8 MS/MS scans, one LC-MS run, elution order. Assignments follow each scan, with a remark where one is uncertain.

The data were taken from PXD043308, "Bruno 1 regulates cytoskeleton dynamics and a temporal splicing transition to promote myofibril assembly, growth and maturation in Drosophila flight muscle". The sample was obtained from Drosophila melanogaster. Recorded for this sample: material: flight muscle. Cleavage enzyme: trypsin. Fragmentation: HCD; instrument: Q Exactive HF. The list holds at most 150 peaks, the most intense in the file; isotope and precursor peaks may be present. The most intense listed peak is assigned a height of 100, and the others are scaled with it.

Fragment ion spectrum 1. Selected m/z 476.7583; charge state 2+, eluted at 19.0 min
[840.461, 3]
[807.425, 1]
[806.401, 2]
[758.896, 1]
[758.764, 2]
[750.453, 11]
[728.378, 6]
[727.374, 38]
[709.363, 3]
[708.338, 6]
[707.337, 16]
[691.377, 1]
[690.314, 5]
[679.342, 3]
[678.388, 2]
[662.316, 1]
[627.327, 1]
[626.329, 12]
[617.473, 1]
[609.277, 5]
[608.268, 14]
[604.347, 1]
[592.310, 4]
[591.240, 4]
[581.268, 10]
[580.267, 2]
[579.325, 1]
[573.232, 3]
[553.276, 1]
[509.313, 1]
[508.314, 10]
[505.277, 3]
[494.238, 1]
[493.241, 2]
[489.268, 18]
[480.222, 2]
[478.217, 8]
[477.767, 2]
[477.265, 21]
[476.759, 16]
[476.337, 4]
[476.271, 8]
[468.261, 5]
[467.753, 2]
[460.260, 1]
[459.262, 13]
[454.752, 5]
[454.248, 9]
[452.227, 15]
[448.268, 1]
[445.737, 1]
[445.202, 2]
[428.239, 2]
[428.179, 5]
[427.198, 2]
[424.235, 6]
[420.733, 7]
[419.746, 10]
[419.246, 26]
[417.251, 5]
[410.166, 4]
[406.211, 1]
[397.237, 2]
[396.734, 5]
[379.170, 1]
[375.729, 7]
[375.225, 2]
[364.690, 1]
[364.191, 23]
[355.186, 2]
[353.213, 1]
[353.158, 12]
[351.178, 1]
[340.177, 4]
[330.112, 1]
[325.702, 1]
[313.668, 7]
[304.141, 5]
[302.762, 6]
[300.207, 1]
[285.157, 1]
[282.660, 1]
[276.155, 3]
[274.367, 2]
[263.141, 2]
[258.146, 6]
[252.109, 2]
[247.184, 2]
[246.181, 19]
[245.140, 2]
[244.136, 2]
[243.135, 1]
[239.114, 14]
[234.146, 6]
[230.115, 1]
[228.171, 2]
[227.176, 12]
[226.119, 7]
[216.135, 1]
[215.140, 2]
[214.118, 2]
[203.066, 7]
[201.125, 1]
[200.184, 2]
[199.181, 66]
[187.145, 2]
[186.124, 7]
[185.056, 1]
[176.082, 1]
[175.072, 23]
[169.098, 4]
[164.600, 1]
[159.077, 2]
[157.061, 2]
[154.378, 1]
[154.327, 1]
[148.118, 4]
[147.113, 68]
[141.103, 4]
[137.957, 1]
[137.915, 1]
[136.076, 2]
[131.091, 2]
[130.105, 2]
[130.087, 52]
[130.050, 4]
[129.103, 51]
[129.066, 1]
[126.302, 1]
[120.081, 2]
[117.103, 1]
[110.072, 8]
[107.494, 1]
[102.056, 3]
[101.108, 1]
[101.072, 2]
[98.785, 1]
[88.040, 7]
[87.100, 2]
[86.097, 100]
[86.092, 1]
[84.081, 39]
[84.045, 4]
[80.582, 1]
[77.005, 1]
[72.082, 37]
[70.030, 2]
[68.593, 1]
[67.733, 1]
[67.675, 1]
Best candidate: DSGK(+57.02)YVVK
Confidence in the match: more likely than not
Assignments: 72.082 imm V | 84.081 imm K-NH3 | 88.040 a1 | 101.108 imm K | 129.103 y1-H2O | 130.087 y1-NH3 | 130.105 y1-H2O isotope | 131.091 y1-NH3 isotope | 136.076 imm Y | 147.113 y1 | 148.118 y1 isotope | 175.072 a2 | 185.056 b2-H2O | 203.066 b2 | 228.171 y2-H2O | 246.181 y2 | 247.184 y2 isotope | 375.729 y6 2+ | 406.211 GK(+57.02)Y internal | 419.246 y7 2+ | 419.746 y7 2+ isotope | 427.198 b4-H2O | 428.179 b4-NH3 | 445.202 b4 | 467.753 parent-H2O 2+ | 476.759 parent 2+ | 493.241 SGK(+57.02)Y internal | 505.277 GK(+57.02)YV internal | 508.314 y4 | 591.240 b5-NH3 | 608.268 b5 | 679.342 a6 | 690.314 b6-NH3 | 707.337 b6 | 708.338 b6 isotope | 750.453 y6 | 806.401 b7

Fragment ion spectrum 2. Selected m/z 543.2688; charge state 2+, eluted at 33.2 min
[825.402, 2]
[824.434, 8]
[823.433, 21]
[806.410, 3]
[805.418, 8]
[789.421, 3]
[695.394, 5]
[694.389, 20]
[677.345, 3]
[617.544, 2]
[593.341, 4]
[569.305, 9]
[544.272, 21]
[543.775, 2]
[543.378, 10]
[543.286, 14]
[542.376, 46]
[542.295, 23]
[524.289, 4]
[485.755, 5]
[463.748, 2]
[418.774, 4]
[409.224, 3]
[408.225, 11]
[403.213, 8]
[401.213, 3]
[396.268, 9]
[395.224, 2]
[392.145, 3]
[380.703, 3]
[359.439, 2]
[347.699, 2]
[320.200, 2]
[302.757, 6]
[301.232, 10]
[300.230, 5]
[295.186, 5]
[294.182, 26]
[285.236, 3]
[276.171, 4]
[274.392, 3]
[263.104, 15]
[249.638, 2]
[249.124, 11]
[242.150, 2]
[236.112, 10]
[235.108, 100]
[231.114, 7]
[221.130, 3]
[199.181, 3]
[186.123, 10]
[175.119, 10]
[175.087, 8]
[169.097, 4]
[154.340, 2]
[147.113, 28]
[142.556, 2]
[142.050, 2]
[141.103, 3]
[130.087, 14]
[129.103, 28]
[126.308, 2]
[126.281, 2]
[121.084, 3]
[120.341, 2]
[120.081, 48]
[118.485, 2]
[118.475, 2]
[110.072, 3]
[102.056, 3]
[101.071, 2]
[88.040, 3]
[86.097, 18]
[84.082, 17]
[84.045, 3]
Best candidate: DFETK(+57.02)NFK
Confidence in the match: highly likely
Assignments: 84.045 imm E-H2O | 84.082 imm K-NH3 | 88.040 a1 | 102.056 imm E | 120.081 imm F | 121.084 imm F isotope | 129.103 y1-H2O | 130.087 y1-NH3 | 147.113 y1 | 235.108 a2 | 236.112 a2 isotope | 263.104 b2 | 276.171 y2-H2O | 294.182 y2 | 295.186 y2 isotope | 347.699 y5 2+ | 392.145 b3 | 401.213 TK(+57.02)N internal | 403.213 y6-H2O 2+ | 408.225 y3 | 485.755 y7 2+ | 593.341 y4 | 694.389 y5 | 695.394 y5 isotope | 805.418 y6-H2O | 806.410 y6-NH3 | 823.433 y6 | 824.434 y6 isotope

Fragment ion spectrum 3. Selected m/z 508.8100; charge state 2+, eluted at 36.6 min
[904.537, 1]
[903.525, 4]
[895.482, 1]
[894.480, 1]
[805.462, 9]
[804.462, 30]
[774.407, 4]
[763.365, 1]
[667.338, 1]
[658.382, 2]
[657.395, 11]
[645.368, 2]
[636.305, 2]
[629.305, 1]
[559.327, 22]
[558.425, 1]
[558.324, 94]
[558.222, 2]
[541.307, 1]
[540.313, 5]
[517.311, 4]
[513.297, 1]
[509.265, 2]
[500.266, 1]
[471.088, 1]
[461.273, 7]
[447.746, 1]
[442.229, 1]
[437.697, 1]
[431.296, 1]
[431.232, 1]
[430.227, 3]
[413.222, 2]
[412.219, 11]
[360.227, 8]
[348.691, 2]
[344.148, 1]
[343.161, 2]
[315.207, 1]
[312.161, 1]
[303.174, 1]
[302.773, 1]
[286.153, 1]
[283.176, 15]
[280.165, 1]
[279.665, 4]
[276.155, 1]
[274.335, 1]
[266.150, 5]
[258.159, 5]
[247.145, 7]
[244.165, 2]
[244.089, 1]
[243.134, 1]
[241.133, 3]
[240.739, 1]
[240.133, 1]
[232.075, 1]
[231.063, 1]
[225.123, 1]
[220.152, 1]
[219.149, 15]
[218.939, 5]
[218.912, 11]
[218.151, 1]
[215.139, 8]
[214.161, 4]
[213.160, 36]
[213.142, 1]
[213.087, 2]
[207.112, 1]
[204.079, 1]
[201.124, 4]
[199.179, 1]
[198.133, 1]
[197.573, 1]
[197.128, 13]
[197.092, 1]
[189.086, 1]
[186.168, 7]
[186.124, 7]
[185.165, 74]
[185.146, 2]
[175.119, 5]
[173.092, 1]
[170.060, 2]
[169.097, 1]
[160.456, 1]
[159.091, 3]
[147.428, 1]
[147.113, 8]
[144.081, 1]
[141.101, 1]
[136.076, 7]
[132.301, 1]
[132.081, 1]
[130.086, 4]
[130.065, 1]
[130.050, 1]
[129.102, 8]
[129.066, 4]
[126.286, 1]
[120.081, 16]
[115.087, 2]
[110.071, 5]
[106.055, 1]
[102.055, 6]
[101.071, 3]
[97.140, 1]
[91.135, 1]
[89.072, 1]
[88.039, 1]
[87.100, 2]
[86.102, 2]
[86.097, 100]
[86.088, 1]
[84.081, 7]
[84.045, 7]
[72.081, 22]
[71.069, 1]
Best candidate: IVFVPK(+57.02)EK
Confidence in the match: more likely than not
Next best: IVFVPKE(+57.02)K, less likely
Assignments (best match): 72.081 imm V | 84.045 imm E-H2O | 84.081 imm K-NH3 | 86.097 imm L/I | 87.100 imm L/I isotope | 102.055 imm E | 120.081 imm F | 129.102 y1-H2O | 130.086 y1-NH3 | 147.113 y1 | 185.165 a2 | 186.168 a2 isotope | 197.128 VP internal | 198.133 VP internal isotope | 213.160 b2 | 214.161 b2 isotope | 219.149 VF-CO internal | 220.152 VF-CO internal isotope | 247.145 VF internal | 276.155 y2 | 279.665 y4 2+ | 280.165 y4 2+ isotope | 283.176 PK(+57.02) internal | 360.227 b3 | 412.219 PK(+57.02)E internal | 413.222 PK(+57.02)E internal isotope | 461.273 y3 | 540.313 y4-H2O | 558.324 y4 | 559.327 y4 isotope | 657.395 y5 | 804.462 y6 | 805.462 y6 isotope | 903.525 y7

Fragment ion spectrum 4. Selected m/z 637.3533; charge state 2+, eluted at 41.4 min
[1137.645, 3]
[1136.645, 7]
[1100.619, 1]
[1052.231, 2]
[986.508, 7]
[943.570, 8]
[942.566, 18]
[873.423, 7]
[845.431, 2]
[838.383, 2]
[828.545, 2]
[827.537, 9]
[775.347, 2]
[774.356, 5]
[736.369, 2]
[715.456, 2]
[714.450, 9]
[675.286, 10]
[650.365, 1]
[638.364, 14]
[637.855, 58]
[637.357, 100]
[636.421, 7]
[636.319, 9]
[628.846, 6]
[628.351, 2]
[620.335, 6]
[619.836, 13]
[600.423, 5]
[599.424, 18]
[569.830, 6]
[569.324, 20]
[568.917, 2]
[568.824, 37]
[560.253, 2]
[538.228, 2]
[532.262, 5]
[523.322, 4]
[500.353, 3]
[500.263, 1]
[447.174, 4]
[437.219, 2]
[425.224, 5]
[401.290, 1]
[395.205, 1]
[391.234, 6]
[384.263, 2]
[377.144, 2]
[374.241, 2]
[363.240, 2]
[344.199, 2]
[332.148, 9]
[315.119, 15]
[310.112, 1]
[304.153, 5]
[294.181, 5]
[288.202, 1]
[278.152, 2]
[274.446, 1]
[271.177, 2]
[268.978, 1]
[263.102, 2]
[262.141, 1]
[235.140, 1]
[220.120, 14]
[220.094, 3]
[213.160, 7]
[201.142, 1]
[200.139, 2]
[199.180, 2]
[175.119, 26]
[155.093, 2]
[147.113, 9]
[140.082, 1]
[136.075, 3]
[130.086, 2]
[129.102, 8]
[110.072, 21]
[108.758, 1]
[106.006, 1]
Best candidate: HH(+57.02)DIDVVLIR
Confidence in the match: more likely than not
Assignments: 110.072 imm H | 175.119 y1 | 213.160 VL internal | 271.177 y2-NH3 | 288.202 y2 | 304.153 a2 | 332.148 b2 | 384.263 y3-NH3 | 401.290 y3 | 437.219 b7 2+ | 447.174 b3 | 500.353 y4 | 532.262 a4 | 538.228 H(+57.02)DID internal | 560.253 b4 | 568.824 y9 2+ | 569.324 y9 2+ isotope | 569.830 y9 2+ 2nd isotope | 599.424 y5 | 600.423 y5 isotope | 628.351 parent-H2O 2+ | 628.846 parent-NH3 2+ | 637.357 parent 2+ | 637.855 parent 2+ isotope | 675.286 b5 | 714.450 y6 | 715.456 y6 isotope | 774.356 b6 | 827.537 y7 | 828.545 y7 isotope | 845.431 a7 | 873.423 b7 | 942.566 y8 | 943.570 y8 isotope | 986.508 b8 | 1136.645 y9 | 1137.645 y9 isotope

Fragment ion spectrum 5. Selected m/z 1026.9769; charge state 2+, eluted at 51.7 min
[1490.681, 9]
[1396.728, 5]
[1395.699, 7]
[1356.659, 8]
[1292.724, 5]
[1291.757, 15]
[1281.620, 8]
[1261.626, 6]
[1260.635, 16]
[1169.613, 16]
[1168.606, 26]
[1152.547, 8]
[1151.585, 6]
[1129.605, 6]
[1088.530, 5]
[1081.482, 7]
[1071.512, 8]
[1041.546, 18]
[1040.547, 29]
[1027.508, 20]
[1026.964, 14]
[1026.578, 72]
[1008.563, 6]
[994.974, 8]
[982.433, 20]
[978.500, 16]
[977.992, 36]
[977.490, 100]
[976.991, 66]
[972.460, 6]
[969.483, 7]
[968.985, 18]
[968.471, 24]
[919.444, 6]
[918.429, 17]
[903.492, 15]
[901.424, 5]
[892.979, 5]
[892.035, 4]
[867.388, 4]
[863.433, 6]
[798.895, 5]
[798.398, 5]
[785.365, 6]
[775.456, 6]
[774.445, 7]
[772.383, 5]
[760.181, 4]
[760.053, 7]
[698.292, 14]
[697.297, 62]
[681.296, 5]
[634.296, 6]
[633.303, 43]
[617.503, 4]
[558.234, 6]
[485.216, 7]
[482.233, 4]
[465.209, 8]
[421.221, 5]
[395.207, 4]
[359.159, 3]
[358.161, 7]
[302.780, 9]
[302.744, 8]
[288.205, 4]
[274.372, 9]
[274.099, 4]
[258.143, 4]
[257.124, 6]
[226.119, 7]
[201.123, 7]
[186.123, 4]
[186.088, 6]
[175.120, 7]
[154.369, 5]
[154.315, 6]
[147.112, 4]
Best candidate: NAAGK(+57.02)C(+57.02)LEAVGLDPDM(+15.99)YR
Confidence in the match: more likely than not
Assignments: 175.120 y1 | 186.088 b2 | 257.124 b3 | 421.221 y3-CH4SO | 482.233 b5-NH3 | 485.216 y3 | 633.303 y5-CH4SO | 697.297 y5 | 772.383 b7 | 901.424 b8 | 918.429 y8-CH4SO | 972.460 b9 | 982.433 y8 | 1071.512 b10 | 1081.482 y9 | 1152.547 y10 | 1356.659 b13

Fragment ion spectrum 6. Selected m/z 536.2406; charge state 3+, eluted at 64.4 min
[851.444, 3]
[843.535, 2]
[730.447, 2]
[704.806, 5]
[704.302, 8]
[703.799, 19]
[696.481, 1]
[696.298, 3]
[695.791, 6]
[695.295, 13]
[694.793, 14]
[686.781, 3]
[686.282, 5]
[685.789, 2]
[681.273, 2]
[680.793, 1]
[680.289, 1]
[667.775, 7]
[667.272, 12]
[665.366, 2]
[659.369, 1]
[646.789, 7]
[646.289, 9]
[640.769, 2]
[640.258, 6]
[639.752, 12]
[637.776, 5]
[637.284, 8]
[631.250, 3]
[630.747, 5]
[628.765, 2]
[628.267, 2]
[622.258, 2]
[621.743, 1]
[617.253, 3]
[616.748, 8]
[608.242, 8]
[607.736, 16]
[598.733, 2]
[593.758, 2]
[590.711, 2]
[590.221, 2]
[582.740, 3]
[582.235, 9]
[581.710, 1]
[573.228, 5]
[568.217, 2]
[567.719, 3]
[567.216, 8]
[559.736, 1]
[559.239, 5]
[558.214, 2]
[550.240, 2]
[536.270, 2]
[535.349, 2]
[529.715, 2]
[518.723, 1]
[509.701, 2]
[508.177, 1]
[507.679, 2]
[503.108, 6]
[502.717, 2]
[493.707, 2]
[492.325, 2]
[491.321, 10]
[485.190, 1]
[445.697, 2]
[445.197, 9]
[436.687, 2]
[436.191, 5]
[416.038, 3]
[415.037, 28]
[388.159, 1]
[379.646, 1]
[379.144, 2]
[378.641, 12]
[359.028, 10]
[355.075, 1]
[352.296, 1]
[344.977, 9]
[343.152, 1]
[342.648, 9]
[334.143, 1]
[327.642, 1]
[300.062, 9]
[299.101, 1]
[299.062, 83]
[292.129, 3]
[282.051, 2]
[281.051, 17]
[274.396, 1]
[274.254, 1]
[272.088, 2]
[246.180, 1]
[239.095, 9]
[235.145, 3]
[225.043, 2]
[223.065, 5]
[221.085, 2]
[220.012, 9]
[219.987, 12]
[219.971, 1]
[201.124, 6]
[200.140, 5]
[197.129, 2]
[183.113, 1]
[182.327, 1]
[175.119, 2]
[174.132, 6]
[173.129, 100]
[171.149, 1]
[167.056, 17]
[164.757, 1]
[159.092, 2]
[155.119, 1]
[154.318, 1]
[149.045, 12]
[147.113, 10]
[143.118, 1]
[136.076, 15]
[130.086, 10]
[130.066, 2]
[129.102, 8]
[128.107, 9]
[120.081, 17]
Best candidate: SIDSSLDWSANFVK and a calcium ion in place of two protons (+37.947 Da), position not fixed by the fragments
Confidence in the match: highly likely
Assignments: 120.081 imm F | 129.102 y1-H2O | 130.086 y1-NH3 | 147.113 y1 | 159.092 imm W | 173.129 a2 | 174.132 a2 isotope | 183.113 b2-H2O | 197.129 y3 2+ | 201.124 b2 | 246.180 y2 | 493.707 y8-H2O 2+ | 502.717 y8 2+ | 550.240 y9-H2O 2+ | 593.758 y10-H2O 2+ | 637.284 y11-H2O 2+ | 637.776 y11-NH3 2+ | 646.289 y11 2+ | 646.789 y11 2+ isotope | 665.366 y6 | 694.793 y12-H2O 2+ | 695.295 y12-H2O 2+ isotope | 695.791 y12-H2O 2+ 2nd isotope | 696.298 y12-H2O 2+ 3rd isotope | 703.799 y12 2+ | 704.302 y12 2+ isotope | 704.806 y12 2+ 2nd isotope | 851.444 y7

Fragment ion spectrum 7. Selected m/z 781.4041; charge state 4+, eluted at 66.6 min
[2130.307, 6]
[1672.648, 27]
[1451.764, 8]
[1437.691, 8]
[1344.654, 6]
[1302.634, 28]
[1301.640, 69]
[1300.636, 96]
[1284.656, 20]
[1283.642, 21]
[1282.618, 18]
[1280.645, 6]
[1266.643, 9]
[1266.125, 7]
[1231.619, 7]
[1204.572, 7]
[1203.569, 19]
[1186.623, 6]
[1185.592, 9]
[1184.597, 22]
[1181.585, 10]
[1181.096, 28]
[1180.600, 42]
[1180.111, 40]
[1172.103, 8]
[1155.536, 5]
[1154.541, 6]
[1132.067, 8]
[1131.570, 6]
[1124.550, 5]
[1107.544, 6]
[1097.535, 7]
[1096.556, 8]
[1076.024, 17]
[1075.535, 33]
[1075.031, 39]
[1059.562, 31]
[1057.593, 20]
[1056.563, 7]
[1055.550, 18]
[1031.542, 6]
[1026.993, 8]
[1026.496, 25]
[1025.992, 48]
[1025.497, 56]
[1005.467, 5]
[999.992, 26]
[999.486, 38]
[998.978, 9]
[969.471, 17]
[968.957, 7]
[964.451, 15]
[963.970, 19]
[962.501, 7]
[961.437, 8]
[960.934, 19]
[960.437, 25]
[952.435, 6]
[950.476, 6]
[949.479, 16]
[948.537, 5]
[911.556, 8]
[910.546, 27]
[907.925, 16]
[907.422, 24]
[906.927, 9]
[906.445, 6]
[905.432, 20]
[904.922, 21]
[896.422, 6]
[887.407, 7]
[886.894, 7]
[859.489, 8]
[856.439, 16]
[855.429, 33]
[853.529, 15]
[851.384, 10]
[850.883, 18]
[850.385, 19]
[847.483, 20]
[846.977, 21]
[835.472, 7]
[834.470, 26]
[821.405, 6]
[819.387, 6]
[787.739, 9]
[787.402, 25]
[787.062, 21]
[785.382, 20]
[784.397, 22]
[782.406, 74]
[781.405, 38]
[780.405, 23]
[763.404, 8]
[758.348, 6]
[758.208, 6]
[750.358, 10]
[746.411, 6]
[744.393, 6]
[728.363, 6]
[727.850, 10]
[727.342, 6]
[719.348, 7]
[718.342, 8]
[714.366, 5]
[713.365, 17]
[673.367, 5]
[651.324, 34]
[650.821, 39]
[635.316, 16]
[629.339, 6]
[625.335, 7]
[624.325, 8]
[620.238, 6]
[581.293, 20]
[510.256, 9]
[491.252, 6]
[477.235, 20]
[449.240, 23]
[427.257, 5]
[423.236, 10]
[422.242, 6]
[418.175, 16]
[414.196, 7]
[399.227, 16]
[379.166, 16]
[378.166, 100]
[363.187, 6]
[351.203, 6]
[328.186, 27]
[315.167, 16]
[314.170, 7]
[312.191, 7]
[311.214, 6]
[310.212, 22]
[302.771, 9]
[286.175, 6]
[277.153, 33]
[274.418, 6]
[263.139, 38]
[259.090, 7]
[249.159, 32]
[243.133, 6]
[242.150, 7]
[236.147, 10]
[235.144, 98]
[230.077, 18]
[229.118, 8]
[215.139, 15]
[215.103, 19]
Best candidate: YVDVIATPLVLQNEQHPPTWTHAFTDK with an M+2 precursor
Confidence in the match: almost certain
Assignments: 215.103 VD internal | 235.144 a2 | 236.147 a2 isotope | 242.150 LQ internal | 263.139 b2 | 286.175 IAT internal | 310.212 PLV internal | 311.214 PLV internal isotope | 312.191 TPL internal | 314.170 VDV internal | 328.186 DVI internal | 363.187 y3 | 378.166 b3 | 379.166 b3 isotope | 399.227 DVIA internal | 427.257 VDVI internal | 449.240 a4 | 477.235 b4 | 510.256 y4 | 581.293 y5 | 650.821 y11 2+ | 651.324 y11 2+ isotope | 744.393 b7-H2O | 787.062 y20 3+ | 787.402 y20 3+ isotope | 787.739 y20 3+ 2nd isotope | 904.922 y15 2+ | 960.437 y16-NH3 2+ | 960.934 y16-NH3 2+ isotope | 961.437 y16-NH3 2+ 2nd isotope | 968.957 y16 2+ | 1025.497 y17 2+ | 1025.992 y17 2+ isotope | 1026.496 y17 2+ 2nd isotope | 1026.993 y17 2+ 3rd isotope | 1075.031 y18 2+ | 1075.535 y18 2+ isotope | 1131.570 y19 2+ | 1132.067 y19 2+ isotope | 1203.569 y10 | 1204.572 y10 isotope | 1266.125 y22 2+ | 1282.618 y11-H2O | 1300.636 y11 | 1301.640 y11 isotope | 1302.634 y11 2nd isotope | 1437.691 y12

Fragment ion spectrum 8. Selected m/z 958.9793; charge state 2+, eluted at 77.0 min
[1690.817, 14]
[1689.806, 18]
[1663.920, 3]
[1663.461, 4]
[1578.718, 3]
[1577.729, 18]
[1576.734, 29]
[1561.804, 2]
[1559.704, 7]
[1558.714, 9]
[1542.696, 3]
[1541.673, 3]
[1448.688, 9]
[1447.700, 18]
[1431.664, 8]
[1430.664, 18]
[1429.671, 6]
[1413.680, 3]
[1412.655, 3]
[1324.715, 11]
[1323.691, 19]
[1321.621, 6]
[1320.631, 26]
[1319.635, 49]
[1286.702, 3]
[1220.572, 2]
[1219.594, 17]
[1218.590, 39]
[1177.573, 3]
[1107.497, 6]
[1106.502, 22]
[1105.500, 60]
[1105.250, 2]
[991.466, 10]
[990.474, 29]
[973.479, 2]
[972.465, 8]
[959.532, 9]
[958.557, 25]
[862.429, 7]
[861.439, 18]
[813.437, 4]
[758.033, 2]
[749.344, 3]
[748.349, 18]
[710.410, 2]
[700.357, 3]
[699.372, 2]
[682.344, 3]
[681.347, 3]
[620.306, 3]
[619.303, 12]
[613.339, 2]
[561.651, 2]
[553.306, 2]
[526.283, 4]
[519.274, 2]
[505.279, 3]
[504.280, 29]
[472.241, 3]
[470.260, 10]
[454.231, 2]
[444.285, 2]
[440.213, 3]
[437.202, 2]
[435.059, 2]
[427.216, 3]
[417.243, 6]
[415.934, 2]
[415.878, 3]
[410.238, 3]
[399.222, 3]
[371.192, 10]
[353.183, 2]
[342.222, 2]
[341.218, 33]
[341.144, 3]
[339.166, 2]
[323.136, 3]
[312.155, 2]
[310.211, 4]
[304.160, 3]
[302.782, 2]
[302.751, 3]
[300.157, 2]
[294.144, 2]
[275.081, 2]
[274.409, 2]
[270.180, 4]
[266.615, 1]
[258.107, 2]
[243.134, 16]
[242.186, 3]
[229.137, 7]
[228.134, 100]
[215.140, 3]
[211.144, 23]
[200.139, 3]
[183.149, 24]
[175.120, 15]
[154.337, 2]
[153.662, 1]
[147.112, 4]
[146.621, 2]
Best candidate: AK(+27.99)LEQTLDELEDSLER
Confidence in the match: highly likely
Assignments: 175.120 y1 | 200.139 a2 | 215.140 TL internal | 228.134 b2 | 229.137 b2 isotope | 242.186 K(+27.99)L-CO internal | 243.134 LE internal | 258.107 EQ internal | 270.180 K(+27.99)L internal | 304.160 y2 | 341.218 b3 | 342.222 b3 isotope | 353.183 LEQ-H2O internal | 371.192 LEQ internal | 399.222 K(+27.99)LE internal | 417.243 y3 | 470.260 b4 | 472.241 LEQT internal | 504.280 y4 | 505.279 y4 isotope | 619.303 y5 | 620.306 y5 isotope | 681.347 b6-H2O | 699.372 b6 | 748.349 y6 | 861.439 y7 | 972.465 y8-H2O | 990.474 y8 | 1105.500 y9 | 1106.502 y9 isotope | 1107.497 y9 2nd isotope | 1218.590 y10 | 1219.594 y10 isotope | 1319.635 y11 | 1320.631 y11 isotope | 1413.680 b12 | 1429.671 y12-H2O | 1430.664 y12-NH3 | 1431.664 y12-NH3 isotope | 1447.700 y12 | 1558.714 y13-H2O | 1559.704 y13-H2O isotope | 1576.734 y13 | 1577.729 y13 isotope | 1689.806 y14 | 1690.817 y14 isotope